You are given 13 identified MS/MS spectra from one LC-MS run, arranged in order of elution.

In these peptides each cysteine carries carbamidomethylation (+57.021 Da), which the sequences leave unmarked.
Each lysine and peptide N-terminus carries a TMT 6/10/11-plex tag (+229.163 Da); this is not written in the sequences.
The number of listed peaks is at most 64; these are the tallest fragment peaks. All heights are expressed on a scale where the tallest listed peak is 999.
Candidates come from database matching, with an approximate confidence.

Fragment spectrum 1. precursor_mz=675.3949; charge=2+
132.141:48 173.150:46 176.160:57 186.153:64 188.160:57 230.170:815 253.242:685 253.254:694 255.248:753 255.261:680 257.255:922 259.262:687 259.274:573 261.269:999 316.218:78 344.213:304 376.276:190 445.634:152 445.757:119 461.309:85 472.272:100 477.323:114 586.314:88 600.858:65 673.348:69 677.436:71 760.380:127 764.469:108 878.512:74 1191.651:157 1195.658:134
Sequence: NQNSSLTK
ID confidence: high
Modifications: only the fixed ones
Molecular formula: C51[13C]8H102N14[15N]2O19
Explained intensity: 23%
Bond coverage: 7 of 7
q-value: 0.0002
Annotation:
cleaved tag: 230.170
a(1)+: 316.218
b(1)+: 344.213
y(1)+: 376.276
b(2)+: 472.272
y(2)+: 477.323
b(3)+: 586.314
b(4)+: 673.348
y(4)+: 677.436
b(5)+: 760.380
y(5)+: 764.469
y(6)+: 878.512

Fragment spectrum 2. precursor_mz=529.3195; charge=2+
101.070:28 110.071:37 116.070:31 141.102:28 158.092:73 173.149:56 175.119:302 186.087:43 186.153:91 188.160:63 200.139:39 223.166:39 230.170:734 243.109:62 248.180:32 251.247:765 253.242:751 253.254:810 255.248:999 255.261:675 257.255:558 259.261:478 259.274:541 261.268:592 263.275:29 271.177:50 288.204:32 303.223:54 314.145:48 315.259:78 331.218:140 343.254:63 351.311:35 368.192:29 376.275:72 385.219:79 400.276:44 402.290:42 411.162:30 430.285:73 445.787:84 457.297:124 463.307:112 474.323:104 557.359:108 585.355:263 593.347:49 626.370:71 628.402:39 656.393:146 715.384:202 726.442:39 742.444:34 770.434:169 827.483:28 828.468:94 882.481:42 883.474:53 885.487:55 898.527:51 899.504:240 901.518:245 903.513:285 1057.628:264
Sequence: LGGQANLR
ID confidence: high
Modifications: only the fixed ones
Molecular formula: C42[13C]4H81N14[15N]O13
Explained intensity: 24%
Bond coverage: 7 of 7
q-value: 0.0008
Annotation:
Imm-Q: 101.070
y(1)-NH3+: 158.092
y(1)+: 175.119
cleaved tag: 230.170
y(2)-NH3+: 271.177
y(2)+: 288.204
a(1)+: 315.259
b(1)+: 343.254
y(3)-NH3+: 385.219
b(2)+: 400.276
b(3)+: 457.297
a(4)+: 557.359
b(4)+: 585.355
a(5)+: 628.402
b(5)+: 656.393
y(7)+: 715.384
a(6)+: 742.444
b(6)+: 770.434
p+: 1057.628

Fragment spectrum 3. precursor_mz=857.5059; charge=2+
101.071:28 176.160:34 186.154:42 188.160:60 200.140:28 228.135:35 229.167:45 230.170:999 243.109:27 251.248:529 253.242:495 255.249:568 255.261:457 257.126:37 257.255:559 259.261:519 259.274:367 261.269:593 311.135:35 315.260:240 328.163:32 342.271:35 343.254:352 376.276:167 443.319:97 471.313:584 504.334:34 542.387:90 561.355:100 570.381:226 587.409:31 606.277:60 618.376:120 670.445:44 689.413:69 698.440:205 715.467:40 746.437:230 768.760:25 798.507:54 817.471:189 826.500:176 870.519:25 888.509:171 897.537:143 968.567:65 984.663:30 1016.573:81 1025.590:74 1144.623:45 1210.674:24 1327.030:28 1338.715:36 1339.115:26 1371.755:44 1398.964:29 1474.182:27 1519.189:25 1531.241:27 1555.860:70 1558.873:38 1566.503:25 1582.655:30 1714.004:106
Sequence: IQVQQAAGAGGQK
ID confidence: very high
Modifications: only the fixed ones
Molecular formula: C68[13C]8H130N20[15N]2O22
Explained intensity: 49%
Bond coverage: 12 of 12
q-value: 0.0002
Annotation:
Imm-Q: 101.071
cleaved tag: 230.170
internal GGQ: 243.109
internal AGAG: 257.126
a(1)+: 315.260
internal QQA: 328.163
b(1)+: 343.254
y(1)+: 376.276
a(2)+: 443.319
b(2)+: 471.313
y(2)+: 504.334
a(3)+: 542.387
y(3)+: 561.355
b(3)+: 570.381
y(4)+: 618.376
a(4)+: 670.445
y(5)+: 689.413
b(4)+: 698.440
y(6)+: 746.437
a(5)+: 798.507
y(7)+: 817.471
b(5)+: 826.500
y(8)+: 888.509
b(6)+: 897.537
b(7)+: 968.567
y(9)+: 1016.573
b(8)+: 1025.590
y(10)+: 1144.623
b(11)+: 1210.674
y(12)+: 1371.755
p+: 1714.004

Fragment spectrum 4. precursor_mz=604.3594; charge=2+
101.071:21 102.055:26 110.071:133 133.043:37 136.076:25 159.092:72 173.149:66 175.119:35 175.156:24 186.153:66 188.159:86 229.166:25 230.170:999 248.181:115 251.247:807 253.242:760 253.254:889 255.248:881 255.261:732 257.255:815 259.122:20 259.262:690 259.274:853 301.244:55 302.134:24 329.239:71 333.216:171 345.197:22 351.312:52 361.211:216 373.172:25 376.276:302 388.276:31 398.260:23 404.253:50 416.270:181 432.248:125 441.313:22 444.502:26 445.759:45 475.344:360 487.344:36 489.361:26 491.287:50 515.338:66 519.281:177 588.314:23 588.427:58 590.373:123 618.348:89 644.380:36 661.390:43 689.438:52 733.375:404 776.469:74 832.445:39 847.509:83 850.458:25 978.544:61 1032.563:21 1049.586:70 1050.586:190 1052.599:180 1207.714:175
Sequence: MASVDVK
ID confidence: very high
Modifications: only the fixed ones
Molecular formula: C47[13C]8H96N10[15N]2O15S
Explained intensity: 29%
Bond coverage: 6 of 6
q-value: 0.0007
Annotation:
cleaved tag: 230.170
a(1)+: 333.216
b(1)+: 361.211
y(1)+: 376.276
a(2)+: 404.253
b(2)+: 432.248
y(2)+: 475.344
a(3)+: 491.287
b(3)+: 519.281
y(3)+: 590.373
b(4)+: 618.348
y(4)+: 689.438
b(5)+: 733.375
y(5)+: 776.469
b(6)+: 832.445
y(6)+: 847.509
p+: 1207.714

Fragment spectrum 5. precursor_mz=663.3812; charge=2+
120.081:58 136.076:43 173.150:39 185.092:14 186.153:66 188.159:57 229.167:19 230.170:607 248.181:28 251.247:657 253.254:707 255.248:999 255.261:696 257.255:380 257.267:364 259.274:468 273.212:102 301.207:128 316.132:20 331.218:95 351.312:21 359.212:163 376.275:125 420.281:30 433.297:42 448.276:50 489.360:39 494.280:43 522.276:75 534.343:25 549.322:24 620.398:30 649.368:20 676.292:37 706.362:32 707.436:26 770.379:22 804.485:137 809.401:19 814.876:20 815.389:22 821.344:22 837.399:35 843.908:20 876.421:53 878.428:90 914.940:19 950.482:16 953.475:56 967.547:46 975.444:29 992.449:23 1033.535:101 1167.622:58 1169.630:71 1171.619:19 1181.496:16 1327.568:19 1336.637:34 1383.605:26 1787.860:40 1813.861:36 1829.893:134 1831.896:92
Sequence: EYPSMLK
ID confidence: high
Modifications: only the fixed ones
Molecular formula: C55[13C]8H102N10[15N]2O16S
Explained intensity: 20%
Bond coverage: 6 of 6
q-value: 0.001
Annotation:
Imm-Y: 136.076
cleaved tag: 230.170
a(1)+: 331.218
b(1)+: 359.212
y(1)+: 376.275
y(2)+: 489.360
a(2)+: 494.280
b(2)+: 522.276
y(3)+: 620.398
b(4)+: 706.362
y(4)+: 707.436
y(5)+: 804.485
a(5)+: 809.401
b(5)+: 837.399
b(6)+: 950.482
y(6)+: 967.547

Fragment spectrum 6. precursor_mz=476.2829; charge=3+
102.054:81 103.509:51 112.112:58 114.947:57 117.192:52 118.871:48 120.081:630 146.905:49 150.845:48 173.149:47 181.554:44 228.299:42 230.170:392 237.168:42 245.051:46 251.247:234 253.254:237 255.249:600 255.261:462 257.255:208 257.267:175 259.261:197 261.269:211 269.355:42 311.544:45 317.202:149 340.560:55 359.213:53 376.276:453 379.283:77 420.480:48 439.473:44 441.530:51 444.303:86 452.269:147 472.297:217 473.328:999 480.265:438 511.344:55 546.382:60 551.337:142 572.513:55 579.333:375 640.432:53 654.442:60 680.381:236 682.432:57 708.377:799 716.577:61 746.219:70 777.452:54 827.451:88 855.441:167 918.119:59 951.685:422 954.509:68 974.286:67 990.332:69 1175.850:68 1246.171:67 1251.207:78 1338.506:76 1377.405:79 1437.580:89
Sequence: SYVEFVPK
ID confidence: very high
Modifications: only the fixed ones
Molecular formula: C63[13C]8H109N11[15N]2O17
Explained intensity: 50%
Bond coverage: 7 of 7
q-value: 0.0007
Annotation:
Imm-E: 102.054
Imm-F: 120.081
cleaved tag: 230.170
y(2)++: 237.168
b(1)+: 317.202
y(1)+: 376.276
a(2)+: 452.269
y(2)+: 473.328
b(2)+: 480.265
a(3)+: 551.337
b(3)+: 579.333
a(4)+: 680.381
b(4)+: 708.377
a(5)+: 827.451
b(5)+: 855.441
b(6)+: 954.509

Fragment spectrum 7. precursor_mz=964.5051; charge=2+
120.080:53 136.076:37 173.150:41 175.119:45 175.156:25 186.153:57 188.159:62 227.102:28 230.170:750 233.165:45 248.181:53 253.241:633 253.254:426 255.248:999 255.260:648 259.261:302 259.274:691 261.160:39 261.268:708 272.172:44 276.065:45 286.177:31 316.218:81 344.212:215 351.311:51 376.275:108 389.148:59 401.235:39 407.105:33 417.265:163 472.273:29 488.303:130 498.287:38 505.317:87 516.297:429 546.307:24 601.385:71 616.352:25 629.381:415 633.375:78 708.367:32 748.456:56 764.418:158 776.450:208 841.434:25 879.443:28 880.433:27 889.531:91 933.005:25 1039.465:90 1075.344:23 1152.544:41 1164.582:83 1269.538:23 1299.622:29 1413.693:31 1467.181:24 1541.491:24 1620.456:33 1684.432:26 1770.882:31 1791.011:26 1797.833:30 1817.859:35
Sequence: NTALFLCDMQEK
ID confidence: very high
Modifications: only the fixed ones
Molecular formula: C78[13C]8H140N18[15N]2O25S2
Explained intensity: 39%
Bond coverage: 10 of 11
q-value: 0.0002
Annotation:
Imm-F: 120.080
cleaved tag: 230.170
internal TAL: 286.177
a(1)+: 316.218
b(1)+: 344.212
y(1)+: 376.275
internal LCD: 389.148
internal CDM: 407.105
a(2)+: 417.265
a(3)+: 488.303
b(3)-H2O+: 498.287
y(2)+: 505.317
b(3)+: 516.297
a(4)+: 601.385
y(3)-NH3+: 616.352
b(4)+: 629.381
y(3)+: 633.375
a(5)+: 748.456
y(4)+: 764.418
b(5)+: 776.450
y(5)+: 879.443
b(6)+: 889.531
y(6)+: 1039.465
b(8)+: 1164.582
y(8)+: 1299.622

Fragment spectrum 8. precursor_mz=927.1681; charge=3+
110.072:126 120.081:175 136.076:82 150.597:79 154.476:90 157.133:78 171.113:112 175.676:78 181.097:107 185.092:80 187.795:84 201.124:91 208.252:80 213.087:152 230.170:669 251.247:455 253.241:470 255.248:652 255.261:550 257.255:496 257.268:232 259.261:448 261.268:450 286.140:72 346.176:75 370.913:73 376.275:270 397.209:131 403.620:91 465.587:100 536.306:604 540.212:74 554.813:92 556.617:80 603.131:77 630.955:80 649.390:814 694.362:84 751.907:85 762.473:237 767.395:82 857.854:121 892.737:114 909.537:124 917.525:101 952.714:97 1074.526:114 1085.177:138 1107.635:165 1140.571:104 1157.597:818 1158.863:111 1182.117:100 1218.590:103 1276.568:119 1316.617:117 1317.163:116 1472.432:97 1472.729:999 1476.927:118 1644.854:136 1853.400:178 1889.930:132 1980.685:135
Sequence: ERIETSPDISDLSPTFILCK
ID confidence: high
Modifications: only the fixed ones
Molecular formula: C117[13C]8H205N27[15N]2O39S
Explained intensity: 38%
Bond coverage: 8 of 19
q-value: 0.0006
Annotation:
Imm-F: 120.081
cleaved tag: 230.170
internal TSP: 286.140
internal PTF: 346.176
y(1)+: 376.275
y(2)+: 536.306
y(3)+: 649.390
y(4)+: 762.473
y(5)+: 909.537
y(7)+: 1107.635
b(8)-NH3+: 1140.571
b(8)+: 1157.597
b(11)+: 1472.729

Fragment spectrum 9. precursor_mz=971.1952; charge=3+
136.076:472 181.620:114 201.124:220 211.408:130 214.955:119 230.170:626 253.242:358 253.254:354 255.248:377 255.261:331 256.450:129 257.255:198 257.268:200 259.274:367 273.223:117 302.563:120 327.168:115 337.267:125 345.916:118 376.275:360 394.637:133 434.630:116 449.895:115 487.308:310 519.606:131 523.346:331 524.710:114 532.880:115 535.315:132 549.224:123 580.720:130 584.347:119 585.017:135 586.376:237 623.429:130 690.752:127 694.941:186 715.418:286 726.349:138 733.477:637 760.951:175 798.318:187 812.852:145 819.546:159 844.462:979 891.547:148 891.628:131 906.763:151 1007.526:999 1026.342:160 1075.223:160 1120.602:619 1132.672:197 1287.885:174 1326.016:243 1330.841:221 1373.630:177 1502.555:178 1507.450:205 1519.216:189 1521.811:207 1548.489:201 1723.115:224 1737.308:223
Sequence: SGIVEEYLVEDGQTVTAGTPLFK
ID confidence: high
Modifications: only the fixed ones
Molecular formula: C126[13C]8H213N27[15N]2O42
Explained intensity: 40%
Bond coverage: 10 of 22
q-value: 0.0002
Annotation:
Imm-Y: 136.076
cleaved tag: 230.170
internal AGTP: 327.168
y(1)+: 376.275
b(3)+: 487.308
y(2)+: 523.346
b(4)+: 586.376
b(5)+: 715.418
y(4)+: 733.477
b(6)+: 844.462
y(6)+: 891.547
b(7)+: 1007.526
b(8)+: 1120.602

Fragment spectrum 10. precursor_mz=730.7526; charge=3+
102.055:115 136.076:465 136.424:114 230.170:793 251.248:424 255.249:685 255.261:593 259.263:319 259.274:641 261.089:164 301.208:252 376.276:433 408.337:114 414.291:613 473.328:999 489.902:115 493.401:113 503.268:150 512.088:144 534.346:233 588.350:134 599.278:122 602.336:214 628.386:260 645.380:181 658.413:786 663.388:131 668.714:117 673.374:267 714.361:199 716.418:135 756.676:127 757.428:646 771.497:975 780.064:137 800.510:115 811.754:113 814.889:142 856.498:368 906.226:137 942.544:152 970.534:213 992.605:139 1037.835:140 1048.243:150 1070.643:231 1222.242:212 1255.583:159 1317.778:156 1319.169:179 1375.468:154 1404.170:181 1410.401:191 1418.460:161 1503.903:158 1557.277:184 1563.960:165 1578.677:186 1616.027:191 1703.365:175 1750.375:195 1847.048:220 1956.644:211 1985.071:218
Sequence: ALPFLIEGVASEAEGTK
ID confidence: very high
Modifications: only the fixed ones
Molecular formula: C94[13C]8H166N20[15N]2O30
Explained intensity: 29%
Bond coverage: 8 of 16
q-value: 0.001
Annotation:
Imm-E: 102.055
cleaved tag: 230.170
b(1)+: 301.208
y(1)+: 376.276
b(2)+: 414.291
y(3)+: 534.346
y(4)-H2O+: 645.380
b(4)+: 658.413
y(4)+: 663.388
y(5)-H2O+: 716.418
b(5)+: 771.497
b(8)+: 1070.643

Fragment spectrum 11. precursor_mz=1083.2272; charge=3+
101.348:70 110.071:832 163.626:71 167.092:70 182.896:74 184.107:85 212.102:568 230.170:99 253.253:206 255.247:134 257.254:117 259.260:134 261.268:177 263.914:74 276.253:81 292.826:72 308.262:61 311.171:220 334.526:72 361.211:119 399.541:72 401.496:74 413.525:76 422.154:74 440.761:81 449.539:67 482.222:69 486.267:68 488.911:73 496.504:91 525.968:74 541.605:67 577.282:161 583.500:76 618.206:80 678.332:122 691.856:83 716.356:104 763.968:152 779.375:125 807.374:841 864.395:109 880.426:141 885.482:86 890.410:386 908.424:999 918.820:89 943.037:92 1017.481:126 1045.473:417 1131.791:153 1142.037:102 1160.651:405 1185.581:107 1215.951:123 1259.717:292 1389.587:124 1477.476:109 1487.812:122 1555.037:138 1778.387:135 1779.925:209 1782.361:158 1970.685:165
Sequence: MTDTETHIPNVYEEVVGVVNITTLTSR
ID confidence: high
Modifications: only the fixed ones
Molecular formula: C138[13C]4H232N35[15N]O48S
Explained intensity: 59%
Bond coverage: 10 of 26
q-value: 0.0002
Annotation:
Imm-H: 110.071
internal PN-CO: 184.107
internal PN: 212.102
cleaved tag: 230.170
internal PNV: 311.171
b(1)+: 361.211
internal YEE: 422.154
b(3)+: 577.282
b(4)+: 678.332
a(5)+: 779.375
b(5)+: 807.374
a(6)+: 880.426
b(6)-H2O+: 890.410
b(6)+: 908.424
a(7)+: 1017.481
b(7)+: 1045.473
y(11)+: 1160.651
y(12)+: 1259.717
y(14)+: 1487.812
y(16)+: 1779.925

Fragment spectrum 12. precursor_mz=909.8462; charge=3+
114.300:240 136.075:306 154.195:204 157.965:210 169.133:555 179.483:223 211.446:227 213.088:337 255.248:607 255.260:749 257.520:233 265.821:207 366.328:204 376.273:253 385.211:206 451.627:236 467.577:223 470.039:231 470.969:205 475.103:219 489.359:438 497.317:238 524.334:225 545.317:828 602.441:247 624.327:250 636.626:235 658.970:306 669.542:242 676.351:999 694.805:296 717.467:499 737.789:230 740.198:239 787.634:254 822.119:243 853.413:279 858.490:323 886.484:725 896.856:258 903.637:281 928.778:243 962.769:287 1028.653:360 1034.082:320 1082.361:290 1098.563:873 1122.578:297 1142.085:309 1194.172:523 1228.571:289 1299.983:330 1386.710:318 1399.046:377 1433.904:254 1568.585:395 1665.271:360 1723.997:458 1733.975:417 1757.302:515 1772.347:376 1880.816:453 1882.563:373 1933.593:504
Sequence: SIDMPLPDLYPVEPTIDLIK
ID confidence: high
Modifications: only the fixed ones
Molecular formula: C121[13C]8H209N23[15N]2O36S
Explained intensity: 26%
Bond coverage: 9 of 19
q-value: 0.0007
Annotation:
Imm-Y: 136.075
y(1)+: 376.273
y(2)+: 489.359
b(3)+: 545.317
y(3)+: 602.441
b(4)+: 676.351
y(4)+: 717.467
a(6)+: 858.490
b(6)+: 886.484
y(7)+: 1028.653
b(8)+: 1098.563

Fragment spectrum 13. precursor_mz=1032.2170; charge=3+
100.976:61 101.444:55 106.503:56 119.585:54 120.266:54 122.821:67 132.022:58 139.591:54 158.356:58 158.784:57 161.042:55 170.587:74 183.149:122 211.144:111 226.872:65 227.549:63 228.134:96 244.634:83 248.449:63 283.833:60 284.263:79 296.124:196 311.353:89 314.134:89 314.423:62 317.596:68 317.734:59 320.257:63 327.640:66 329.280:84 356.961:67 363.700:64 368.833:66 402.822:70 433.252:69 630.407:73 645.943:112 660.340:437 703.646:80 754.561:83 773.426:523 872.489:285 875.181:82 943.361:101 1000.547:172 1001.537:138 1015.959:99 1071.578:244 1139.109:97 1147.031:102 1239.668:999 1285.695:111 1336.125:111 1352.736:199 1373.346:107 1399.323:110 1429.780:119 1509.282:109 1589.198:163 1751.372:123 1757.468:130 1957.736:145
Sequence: ESVDLVQALNPESMIPILANAEVQER
ID confidence: high
Modifications: only the fixed ones
Molecular formula: C131[13C]4H225N34[15N]O45S
Explained intensity: 41%
Bond coverage: 7 of 25
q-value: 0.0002
Annotation:
internal PES-H2O: 296.124
internal PES: 314.134
b(4)+: 660.340
b(5)+: 773.426
b(6)+: 872.489
b(7)+: 1000.547
b(8)+: 1071.578
y(11)+: 1239.668
y(12)+: 1352.736

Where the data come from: Organism of origin: Mytilus galloprovincialis. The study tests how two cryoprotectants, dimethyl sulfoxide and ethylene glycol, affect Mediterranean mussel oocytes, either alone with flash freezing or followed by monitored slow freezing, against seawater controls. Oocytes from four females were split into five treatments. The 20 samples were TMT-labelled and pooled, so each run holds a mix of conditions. The sample: material: oocytes; multiplexed conditions: seawater control, DMSO 1.5 M, ethylene glycol 1.5 M, each cryoprotectant with flash freezing or monitored slow freezing; fraction: 5. Digested with trypsin. Acquired on LTQ Orbitrap Elite.